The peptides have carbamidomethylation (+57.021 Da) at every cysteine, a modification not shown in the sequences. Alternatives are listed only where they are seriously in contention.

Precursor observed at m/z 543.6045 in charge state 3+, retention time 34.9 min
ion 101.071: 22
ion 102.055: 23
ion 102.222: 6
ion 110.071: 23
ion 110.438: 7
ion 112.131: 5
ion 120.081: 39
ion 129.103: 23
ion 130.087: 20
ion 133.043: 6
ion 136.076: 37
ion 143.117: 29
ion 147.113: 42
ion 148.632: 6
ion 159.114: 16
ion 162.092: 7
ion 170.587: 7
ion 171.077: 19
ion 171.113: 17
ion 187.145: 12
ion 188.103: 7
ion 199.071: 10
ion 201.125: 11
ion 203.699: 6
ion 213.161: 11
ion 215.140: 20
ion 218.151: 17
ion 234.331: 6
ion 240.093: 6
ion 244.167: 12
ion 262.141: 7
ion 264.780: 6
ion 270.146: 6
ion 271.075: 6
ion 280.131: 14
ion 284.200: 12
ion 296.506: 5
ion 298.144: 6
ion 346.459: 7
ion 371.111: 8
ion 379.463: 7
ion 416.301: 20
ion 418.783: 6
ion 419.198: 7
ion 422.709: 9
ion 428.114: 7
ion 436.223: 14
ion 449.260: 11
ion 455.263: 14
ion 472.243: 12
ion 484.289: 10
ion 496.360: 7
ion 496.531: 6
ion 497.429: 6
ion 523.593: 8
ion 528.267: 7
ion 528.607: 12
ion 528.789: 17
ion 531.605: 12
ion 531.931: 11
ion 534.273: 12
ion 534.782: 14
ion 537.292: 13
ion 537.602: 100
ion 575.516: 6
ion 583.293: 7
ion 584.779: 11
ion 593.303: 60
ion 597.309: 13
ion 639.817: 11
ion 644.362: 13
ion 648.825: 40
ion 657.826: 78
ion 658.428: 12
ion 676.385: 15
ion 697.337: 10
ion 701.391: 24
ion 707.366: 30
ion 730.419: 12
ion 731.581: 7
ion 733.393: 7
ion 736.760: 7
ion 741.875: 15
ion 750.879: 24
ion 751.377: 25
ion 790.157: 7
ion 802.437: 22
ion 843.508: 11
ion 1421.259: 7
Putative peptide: QSVEVLHVSIDCN(deam)K [strong, 90%]
Formula: C68H113N19O25S
Calculated monoisotopic mass: 1627.7876 Da
Precursor error: +2.5 ppm
Intensity explained: 41%
Bonds covered: 6 of 13
Precursor neutral mass: 1627.792 Da
Fragment annotation:
101.071  a1
102.055  Imm-E
110.071  Imm-H
129.103  y1-H2O
130.087  y1-NH3
133.043  Imm-C(cam)
147.113  y1
188.103  a2
199.071  b2-NH3
262.141  y2
298.144  b3-NH3
537.602  p-H2O+++
593.303  y10++
648.825  y11-H2O++
657.826  y11++
707.366  y12++
741.875  y13-H2O++
750.879  y13++
751.377  y13++ M+1

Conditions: In terms of species, the sample is from Homo sapiens. Fragmented by HCD.